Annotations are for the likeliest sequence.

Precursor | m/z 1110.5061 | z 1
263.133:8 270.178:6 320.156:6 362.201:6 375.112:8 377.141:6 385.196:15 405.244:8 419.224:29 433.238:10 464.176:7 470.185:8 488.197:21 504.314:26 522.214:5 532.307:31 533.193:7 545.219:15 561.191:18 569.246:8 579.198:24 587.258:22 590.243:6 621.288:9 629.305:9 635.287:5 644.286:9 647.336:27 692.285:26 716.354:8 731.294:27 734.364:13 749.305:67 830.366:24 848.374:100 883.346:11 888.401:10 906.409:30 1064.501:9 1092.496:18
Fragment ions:
377.141 → y3
464.176 → y4
579.198 → y5
692.285 → y6
749.305 → y7
848.374 → y8
263.133 → b2
362.201 → b3
419.224 → b4
532.307 → b5
647.336 → b6
734.364 → b7
906.409 → b9
561.191 → y5-H2O
731.294 → y7-H2O
830.366 → y8-H2O
629.305 → b6-H2O
716.354 → b7-H2O
888.401 → b9-H2O
504.314 → a5
1092.496 → p-H2O
270.178 → int(VGI)
375.112 → int(DSDG)
Interpretation: YVVGIDSDGW
Match confidence: high, 99%
PTMs: none
Precursor error: -3.7 ppm
Matched intensity: 75%
Bond coverage: 7 of 9
Source protein: DNA repair protein complementing XP-C cells (XPC, Q01831)
Protein's organism: Homo sapiens
Observed mass: 1109.499 Da
Stretches of unproven order: Y1-V2, D8-G9

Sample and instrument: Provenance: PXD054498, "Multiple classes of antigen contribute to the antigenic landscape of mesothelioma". This sample is of Homo sapiens origin. The workflow contained no protease digestion step. Instrument for these spectra: Bruker Daltonics timsTOF series.